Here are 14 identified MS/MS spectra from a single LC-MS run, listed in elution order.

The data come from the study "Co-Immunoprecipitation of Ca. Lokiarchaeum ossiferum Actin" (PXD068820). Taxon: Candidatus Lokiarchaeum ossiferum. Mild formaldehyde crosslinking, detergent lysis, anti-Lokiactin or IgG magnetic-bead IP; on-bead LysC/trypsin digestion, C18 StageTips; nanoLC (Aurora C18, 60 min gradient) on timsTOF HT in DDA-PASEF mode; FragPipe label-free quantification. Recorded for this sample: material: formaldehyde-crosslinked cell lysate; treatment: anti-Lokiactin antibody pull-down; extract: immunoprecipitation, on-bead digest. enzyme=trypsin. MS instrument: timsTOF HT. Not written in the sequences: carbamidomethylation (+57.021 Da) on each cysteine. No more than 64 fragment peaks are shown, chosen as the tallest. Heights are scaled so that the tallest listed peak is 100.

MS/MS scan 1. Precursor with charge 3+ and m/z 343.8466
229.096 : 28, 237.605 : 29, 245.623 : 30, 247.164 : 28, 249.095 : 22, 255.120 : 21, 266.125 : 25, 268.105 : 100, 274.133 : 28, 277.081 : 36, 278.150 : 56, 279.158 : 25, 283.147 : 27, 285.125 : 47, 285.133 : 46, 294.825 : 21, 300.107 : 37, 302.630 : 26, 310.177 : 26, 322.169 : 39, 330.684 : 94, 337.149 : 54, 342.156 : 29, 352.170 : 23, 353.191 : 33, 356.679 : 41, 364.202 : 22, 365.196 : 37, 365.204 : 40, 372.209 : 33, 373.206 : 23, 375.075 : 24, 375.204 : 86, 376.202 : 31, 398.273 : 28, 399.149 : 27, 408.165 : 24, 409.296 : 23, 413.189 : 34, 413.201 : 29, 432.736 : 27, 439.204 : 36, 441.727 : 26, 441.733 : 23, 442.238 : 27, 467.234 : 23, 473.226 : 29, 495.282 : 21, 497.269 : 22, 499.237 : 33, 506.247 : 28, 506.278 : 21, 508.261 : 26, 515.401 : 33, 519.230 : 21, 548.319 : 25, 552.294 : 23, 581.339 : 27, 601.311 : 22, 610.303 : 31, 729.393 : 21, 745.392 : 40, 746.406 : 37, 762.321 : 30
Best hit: FHQNKPMK, probability 95%
Peak labels: 278.150 is y2, 375.204 is y3, 745.392 is y6, 373.206 is y6 2+, 441.733 is y7 2+, 294.825 is y7 3+, 285.133 is b2, 413.189 is b3, 255.120 is b4-H2O 2+

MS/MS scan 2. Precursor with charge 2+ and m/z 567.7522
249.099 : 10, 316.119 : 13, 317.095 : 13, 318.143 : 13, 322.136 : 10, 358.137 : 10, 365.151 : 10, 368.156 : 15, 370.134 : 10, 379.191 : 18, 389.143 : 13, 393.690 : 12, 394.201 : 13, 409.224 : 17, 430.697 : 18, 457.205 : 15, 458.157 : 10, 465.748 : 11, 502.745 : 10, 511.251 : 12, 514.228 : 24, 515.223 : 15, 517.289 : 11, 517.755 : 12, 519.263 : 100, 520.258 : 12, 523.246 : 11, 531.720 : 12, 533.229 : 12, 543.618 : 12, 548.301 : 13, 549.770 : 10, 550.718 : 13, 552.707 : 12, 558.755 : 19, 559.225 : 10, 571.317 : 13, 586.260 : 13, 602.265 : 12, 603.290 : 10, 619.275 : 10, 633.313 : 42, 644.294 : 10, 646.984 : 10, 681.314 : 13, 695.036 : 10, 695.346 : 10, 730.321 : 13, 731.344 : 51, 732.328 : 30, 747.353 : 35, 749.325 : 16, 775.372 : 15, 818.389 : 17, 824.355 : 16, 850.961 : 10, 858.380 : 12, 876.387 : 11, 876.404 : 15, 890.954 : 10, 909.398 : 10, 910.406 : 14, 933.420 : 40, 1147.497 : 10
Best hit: NSDANACLNR, probability 90%
Peak labels: 633.313 is y5, 747.353 is y6, 818.389 is y7, 933.420 is y8, 730.321 is y6-NH3, 370.134 is b4-H2O, 558.755 is precursor-H2O 2+

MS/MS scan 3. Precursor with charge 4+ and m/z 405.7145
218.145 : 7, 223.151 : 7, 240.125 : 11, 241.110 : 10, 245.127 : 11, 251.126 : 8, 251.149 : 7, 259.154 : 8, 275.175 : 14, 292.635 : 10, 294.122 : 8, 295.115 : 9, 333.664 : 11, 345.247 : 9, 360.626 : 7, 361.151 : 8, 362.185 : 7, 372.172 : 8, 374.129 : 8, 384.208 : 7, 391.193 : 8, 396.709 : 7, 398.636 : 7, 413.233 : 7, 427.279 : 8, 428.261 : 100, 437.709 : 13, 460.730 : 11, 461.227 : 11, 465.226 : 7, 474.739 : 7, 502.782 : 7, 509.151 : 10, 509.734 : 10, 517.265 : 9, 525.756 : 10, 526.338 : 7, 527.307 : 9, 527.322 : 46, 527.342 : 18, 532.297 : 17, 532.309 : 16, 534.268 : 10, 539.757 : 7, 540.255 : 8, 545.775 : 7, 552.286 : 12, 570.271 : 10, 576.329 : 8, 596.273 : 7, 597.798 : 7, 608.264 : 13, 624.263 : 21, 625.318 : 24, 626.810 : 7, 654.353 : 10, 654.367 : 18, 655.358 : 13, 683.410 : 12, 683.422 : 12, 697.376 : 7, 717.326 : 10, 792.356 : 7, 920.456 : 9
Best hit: KEITDLHEEIHAGK, probability 90%
Peak labels: 275.175 is y3, 654.353 is y6, 920.456 is y8, 460.730 is y8 2+, 517.265 is y9 2+, 625.318 is y11 2+, 570.271 is b5-NH3, 474.739 is b8-H2O 2+, 539.757 is b9-NH3 2+, 540.255 is b9-NH3 2+ iso1

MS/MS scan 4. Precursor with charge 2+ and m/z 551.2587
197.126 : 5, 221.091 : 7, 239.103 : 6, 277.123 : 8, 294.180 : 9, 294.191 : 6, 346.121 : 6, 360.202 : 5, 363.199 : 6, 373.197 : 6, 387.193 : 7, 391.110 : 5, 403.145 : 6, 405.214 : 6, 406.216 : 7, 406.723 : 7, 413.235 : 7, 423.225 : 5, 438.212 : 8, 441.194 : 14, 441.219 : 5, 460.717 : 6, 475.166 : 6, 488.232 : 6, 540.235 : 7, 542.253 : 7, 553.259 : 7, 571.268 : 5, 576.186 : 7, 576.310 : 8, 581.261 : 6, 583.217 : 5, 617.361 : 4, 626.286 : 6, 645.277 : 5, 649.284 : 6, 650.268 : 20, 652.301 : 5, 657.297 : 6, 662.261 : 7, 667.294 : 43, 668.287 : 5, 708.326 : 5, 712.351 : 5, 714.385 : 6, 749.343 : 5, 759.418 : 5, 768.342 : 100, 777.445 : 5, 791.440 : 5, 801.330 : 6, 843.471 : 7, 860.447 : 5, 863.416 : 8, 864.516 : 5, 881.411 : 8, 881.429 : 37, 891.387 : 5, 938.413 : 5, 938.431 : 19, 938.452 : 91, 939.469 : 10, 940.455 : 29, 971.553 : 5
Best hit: YGLTDEEFK, probability 99%
Peak labels: 294.180 is y2, 423.225 is y3, 667.294 is y5, 768.342 is y6, 881.429 is y7, 441.219 is y7 2+, 938.452 is y8, 221.091 is b2, 405.214 is y3-H2O, 649.284 is y5-H2O, 650.268 is y5-NH3, 863.416 is y7-H2O, 460.717 is y8-H2O 2+, 542.253 is precursor-H2O 2+, 475.166 is TDEE internal

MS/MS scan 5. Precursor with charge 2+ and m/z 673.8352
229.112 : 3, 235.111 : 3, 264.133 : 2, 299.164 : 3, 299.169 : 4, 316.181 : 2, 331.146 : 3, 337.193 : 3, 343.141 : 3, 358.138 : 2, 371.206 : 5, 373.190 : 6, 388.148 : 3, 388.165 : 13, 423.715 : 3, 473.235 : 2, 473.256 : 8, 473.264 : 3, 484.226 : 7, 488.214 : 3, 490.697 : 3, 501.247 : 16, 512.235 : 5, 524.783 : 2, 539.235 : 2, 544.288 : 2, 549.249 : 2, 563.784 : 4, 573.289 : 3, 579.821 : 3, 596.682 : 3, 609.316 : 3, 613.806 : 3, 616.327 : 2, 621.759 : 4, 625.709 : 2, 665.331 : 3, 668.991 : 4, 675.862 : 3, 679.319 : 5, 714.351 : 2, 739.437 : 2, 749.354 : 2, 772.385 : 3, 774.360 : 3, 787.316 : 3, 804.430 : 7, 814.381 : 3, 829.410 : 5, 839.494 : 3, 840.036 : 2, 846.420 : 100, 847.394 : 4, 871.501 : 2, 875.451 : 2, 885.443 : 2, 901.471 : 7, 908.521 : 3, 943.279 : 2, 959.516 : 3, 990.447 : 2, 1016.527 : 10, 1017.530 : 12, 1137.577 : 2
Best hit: MAQGIPGIEDTSK, probability 90%
Peak labels: 749.354 is y7, 846.420 is y8, 423.715 is y8 2+, 959.516 is y9, 1016.527 is y10, 331.146 is b3, 388.165 is b4, 501.247 is b5, 829.410 is y8-NH3, 563.784 is y11-H2O 2+, 484.226 is b5-NH3, 473.256 is a5, 665.331 is precursor-NH3 2+, 299.169 is QGI internal, 512.235 is PGIED internal, 1017.530 is y10 iso1

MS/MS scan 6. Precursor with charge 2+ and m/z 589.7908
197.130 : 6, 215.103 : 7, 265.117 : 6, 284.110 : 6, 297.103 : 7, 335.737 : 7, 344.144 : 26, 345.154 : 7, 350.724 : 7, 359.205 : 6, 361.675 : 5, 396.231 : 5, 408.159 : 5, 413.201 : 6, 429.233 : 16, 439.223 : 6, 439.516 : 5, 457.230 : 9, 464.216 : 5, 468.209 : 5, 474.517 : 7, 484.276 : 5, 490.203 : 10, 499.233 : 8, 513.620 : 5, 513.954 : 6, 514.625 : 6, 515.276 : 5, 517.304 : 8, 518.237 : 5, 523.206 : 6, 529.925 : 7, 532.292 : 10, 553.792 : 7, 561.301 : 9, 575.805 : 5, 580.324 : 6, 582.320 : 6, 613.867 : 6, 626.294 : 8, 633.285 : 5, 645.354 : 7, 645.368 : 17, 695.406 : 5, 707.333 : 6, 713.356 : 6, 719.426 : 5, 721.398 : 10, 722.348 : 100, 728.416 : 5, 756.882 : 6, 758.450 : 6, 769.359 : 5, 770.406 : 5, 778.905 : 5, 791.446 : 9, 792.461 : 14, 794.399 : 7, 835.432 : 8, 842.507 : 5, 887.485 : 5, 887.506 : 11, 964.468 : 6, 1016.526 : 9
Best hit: VDEIPFDSTR, probability 85%
Peak labels: 722.348 is y6, 361.675 is y6 2+, 835.432 is y7, 964.468 is y8, 215.103 is b2, 344.144 is b3, 457.230 is b4, 439.223 is b4-H2O, 429.233 is a4

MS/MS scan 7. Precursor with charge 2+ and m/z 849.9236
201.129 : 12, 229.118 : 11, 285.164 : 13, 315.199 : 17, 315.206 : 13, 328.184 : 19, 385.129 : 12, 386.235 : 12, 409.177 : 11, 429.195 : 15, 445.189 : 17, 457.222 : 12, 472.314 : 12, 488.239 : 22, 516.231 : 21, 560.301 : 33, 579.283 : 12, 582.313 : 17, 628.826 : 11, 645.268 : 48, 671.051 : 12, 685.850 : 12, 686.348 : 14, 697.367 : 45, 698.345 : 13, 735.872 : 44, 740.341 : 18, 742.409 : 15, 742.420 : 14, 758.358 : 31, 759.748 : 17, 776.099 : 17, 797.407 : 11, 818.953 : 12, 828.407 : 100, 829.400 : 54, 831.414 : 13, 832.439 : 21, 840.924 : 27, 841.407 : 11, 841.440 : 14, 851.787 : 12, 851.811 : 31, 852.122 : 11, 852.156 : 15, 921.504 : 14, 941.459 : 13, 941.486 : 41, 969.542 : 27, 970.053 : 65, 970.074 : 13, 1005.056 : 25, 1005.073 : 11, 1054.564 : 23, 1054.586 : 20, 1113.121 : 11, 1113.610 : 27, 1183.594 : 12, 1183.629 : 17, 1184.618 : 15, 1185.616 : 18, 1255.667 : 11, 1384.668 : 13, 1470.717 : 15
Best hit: DITDAELIMHSSAPAK, probability 99%
Peak labels: 315.206 is y3, 386.235 is y4, 560.301 is y6, 697.367 is y7, 828.407 is y8, 941.486 is y9, 1054.564 is y10, 1183.629 is y11, 1470.717 is y14, 735.872 is y14 2+, 229.118 is b2, 445.189 is b4, 516.231 is b5, 645.268 is b6, 758.358 is b7, 1384.668 is b13, 740.341 is b7-H2O, 488.239 is a5, 840.924 is precursor-H2O 2+, 841.407 is precursor-NH3 2+, 429.195 is DAEL internal

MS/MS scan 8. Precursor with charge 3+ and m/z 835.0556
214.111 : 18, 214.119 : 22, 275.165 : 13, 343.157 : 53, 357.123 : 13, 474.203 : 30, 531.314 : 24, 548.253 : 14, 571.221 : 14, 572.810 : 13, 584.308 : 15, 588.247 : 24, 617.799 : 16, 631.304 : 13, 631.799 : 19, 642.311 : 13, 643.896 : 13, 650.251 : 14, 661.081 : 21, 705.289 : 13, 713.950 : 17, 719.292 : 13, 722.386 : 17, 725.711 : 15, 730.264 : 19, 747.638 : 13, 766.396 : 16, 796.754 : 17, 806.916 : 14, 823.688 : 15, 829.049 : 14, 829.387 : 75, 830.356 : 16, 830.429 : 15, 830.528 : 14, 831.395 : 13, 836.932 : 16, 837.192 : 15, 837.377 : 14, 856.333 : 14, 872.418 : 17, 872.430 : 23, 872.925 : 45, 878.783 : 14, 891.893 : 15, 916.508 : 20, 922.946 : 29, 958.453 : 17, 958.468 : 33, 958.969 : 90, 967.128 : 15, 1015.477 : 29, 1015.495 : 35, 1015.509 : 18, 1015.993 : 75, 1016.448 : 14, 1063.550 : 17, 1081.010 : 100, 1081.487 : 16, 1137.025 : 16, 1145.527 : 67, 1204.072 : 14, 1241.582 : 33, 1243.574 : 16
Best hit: VNEMNATMGSKVEEFNNYVAQK, probability 90%
Peak labels: 722.386 is y6, 1241.582 is y10, 806.916 is y14 2+, 872.418 is y15 2+, 922.946 is y16 2+, 958.468 is y17 2+, 1015.495 is y18 2+, 1081.010 is y19 2+, 1145.527 is y20 2+, 214.119 is b2, 343.157 is b3, 474.203 is b4, 588.247 is b5, 631.799 is b12 2+, 548.253 is y9-NH3 2+, 1137.025 is y20-NH3 2+, 571.221 is b5-NH3, 829.049 is precursor-H2O 3+, 829.387 is precursor-NH3 3+, 1015.993 is y18 2+ iso1

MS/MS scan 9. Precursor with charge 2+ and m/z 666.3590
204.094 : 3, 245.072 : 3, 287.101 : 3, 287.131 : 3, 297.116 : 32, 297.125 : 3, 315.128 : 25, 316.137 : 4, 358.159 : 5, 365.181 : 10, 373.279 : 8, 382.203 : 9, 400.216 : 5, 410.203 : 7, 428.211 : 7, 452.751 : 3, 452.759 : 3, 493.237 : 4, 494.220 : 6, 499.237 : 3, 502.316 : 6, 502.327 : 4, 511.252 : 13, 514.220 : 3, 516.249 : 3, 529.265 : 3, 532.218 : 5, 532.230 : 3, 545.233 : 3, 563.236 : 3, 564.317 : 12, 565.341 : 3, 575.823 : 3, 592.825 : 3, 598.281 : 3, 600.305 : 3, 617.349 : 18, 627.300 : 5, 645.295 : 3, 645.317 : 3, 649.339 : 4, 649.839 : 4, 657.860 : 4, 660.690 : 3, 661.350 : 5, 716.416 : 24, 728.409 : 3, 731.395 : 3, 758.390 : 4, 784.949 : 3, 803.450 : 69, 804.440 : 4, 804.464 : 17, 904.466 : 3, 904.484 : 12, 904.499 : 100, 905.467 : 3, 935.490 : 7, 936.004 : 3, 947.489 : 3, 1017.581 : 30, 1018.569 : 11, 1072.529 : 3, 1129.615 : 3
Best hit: EGQITSVDEILK, probability 99%
Peak labels: 373.279 is y3, 502.327 is y4, 617.349 is y5, 716.416 is y6, 803.450 is y7, 904.499 is y8, 452.751 is y8 2+, 1017.581 is y9, 315.128 is b3, 428.211 is b4, 529.265 is b5, 1072.529 is b10, 564.317 is y10-H2O 2+, 592.825 is y11-H2O 2+, 297.116 is b3-H2O, 410.203 is b4-H2O, 511.252 is b5-H2O, 598.281 is b6-H2O, 287.131 is a3, 400.216 is a4, 358.159 is DEI internal

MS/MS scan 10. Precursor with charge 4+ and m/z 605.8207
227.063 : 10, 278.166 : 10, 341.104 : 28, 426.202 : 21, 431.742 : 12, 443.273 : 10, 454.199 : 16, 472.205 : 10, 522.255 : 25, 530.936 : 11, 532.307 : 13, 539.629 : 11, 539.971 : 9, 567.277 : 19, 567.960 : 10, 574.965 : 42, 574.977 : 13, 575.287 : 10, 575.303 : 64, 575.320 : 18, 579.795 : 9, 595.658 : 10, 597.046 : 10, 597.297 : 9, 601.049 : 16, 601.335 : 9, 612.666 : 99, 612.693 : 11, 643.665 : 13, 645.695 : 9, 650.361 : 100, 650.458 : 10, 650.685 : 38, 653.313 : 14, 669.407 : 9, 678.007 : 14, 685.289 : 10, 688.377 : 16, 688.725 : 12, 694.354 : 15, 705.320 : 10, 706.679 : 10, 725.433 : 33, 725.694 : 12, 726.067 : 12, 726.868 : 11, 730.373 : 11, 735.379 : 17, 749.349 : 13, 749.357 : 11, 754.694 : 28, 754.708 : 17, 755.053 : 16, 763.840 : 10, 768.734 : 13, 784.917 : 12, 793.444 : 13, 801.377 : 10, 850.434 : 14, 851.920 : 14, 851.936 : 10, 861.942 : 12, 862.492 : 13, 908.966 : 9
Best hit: EDNLLIPRDEYLSHGIHIGTK, probability 90%
Peak labels: 278.166 is y5 2+, 725.433 is y7, 862.492 is y8, 735.379 is y13 2+, 861.942 is y15 2+, 574.965 is y15 3+, 612.666 is y16 3+, 650.361 is y17 3+, 726.067 is y19 3+, 472.205 is b4, 726.868 is y13-NH3 2+, 454.199 is b4-H2O, 567.277 is b5-H2O, 575.303 is y15 3+ iso1

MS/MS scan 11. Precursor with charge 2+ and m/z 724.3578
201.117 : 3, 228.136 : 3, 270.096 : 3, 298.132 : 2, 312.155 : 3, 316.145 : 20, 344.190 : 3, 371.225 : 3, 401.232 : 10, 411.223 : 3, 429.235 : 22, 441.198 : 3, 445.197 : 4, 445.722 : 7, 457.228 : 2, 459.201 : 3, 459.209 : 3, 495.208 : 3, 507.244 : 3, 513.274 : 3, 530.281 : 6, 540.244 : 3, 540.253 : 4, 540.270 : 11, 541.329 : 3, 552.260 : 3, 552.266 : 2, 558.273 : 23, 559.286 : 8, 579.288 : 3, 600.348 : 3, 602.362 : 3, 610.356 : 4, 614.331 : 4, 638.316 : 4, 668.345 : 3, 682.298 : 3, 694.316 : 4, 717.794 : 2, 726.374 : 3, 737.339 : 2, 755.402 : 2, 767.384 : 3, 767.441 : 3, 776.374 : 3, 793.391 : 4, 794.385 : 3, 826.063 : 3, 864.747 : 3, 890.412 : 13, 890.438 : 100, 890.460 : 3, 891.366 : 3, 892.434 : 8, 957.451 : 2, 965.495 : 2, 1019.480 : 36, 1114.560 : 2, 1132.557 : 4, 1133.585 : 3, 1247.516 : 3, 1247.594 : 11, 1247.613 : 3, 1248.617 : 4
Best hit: TVDLEPVDAFGER, probability 99%
Peak labels: 579.288 is y5, 694.316 is y6, 793.391 is y7, 890.438 is y8, 445.722 is y8 2+, 1019.480 is y9, 1132.557 is y10, 1247.594 is y11, 429.235 is b4, 558.273 is b5, 1114.560 is y10-H2O, 411.223 is b4-H2O, 540.270 is b5-H2O, 530.281 is a5, 312.155 is PVD internal, 441.198 is EPVD internal, 457.228 is VDLE internal

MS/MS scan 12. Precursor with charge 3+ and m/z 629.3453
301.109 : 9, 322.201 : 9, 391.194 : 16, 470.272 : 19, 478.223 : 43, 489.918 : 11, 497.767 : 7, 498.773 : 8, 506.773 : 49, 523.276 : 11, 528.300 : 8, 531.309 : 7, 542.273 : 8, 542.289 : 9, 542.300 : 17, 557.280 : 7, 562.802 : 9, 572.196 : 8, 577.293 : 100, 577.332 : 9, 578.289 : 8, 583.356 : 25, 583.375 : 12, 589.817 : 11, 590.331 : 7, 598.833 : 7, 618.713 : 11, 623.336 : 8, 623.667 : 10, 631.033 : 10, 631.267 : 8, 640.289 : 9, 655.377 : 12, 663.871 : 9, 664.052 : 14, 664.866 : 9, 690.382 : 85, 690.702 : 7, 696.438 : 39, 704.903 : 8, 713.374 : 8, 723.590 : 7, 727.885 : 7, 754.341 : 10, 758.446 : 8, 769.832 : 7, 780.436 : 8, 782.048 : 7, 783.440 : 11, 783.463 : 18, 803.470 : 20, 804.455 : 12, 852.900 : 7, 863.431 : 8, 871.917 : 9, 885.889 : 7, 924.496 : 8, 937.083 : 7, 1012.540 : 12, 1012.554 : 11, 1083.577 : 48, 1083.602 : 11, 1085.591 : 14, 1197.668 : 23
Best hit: VRDVLLSGGDALLVSDTR, probability 99%
Peak labels: 391.194 is y3, 478.223 is y4, 577.293 is y5, 690.382 is y6, 803.470 is y7, 470.272 is b4, 583.356 is b5, 696.438 is b6, 783.463 is b7, 1012.540 is b10, 506.773 is b10 2+, 1083.577 is b11, 542.289 is b11 2+, 598.833 is b12 2+, 655.377 is b13 2+, 704.903 is b14 2+, 497.767 is b10-H2O 2+, 623.336 is precursor-H2O 3+, 623.667 is precursor-NH3 3+

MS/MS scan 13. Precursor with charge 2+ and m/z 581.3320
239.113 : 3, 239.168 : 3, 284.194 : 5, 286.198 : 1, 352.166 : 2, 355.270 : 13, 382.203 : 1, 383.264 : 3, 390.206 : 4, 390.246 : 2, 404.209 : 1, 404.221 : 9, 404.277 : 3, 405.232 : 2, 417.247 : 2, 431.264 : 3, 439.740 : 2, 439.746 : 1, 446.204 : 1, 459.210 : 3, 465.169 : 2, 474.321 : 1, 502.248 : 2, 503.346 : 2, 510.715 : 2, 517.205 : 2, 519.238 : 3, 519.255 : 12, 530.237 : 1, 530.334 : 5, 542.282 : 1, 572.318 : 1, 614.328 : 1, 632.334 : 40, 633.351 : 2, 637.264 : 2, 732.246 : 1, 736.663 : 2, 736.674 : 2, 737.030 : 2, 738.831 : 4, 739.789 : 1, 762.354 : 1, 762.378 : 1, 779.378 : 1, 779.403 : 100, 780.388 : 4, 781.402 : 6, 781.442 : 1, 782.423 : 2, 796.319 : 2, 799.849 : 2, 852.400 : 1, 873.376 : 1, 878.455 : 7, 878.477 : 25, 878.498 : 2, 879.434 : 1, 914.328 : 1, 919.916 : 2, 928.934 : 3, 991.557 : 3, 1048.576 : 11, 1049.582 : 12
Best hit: LGLVFLDTQR, probability 99%
Peak labels: 404.221 is y3, 519.255 is y4, 632.334 is y5, 779.403 is y6, 390.206 is y6 2+, 878.477 is y7, 439.740 is y7 2+, 991.557 is y8, 1048.576 is y9, 284.194 is b3, 383.264 is b4, 530.334 is b5, 614.328 is y5-H2O, 762.378 is y6-NH3, 355.270 is a4, 417.247 is GLVF internal, 1049.582 is y9 iso1

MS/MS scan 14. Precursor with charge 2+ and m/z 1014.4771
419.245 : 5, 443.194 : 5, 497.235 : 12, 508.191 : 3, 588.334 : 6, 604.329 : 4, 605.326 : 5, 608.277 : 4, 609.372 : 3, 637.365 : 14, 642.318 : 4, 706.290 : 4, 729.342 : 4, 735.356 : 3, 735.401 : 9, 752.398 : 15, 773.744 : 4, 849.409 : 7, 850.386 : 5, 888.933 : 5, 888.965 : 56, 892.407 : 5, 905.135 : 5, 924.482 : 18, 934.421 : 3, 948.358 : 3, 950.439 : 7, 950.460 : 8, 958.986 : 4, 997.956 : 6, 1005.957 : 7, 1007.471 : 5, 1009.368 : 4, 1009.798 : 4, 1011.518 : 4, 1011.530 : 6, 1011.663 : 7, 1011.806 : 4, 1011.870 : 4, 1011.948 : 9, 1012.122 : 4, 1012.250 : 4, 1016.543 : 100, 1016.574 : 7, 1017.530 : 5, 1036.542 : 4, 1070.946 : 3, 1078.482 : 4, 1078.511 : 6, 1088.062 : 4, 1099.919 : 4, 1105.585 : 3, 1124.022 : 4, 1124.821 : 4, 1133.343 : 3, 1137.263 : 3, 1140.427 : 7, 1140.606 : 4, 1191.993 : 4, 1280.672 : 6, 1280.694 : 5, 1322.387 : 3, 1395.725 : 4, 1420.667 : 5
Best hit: MLSEFDNLQTNMANLMR, probability 90%
Peak labels: 419.245 is y3, 604.329 is y5, 735.356 is y6, 849.409 is y7, 950.460 is y8, 1078.511 is y9, 1420.667 is y12, 892.407 is y15 2+, 608.277 is b5, 950.439 is b8, 1078.482 is b9, 443.194 is b4-H2O, 1005.957 is precursor-NH3 2+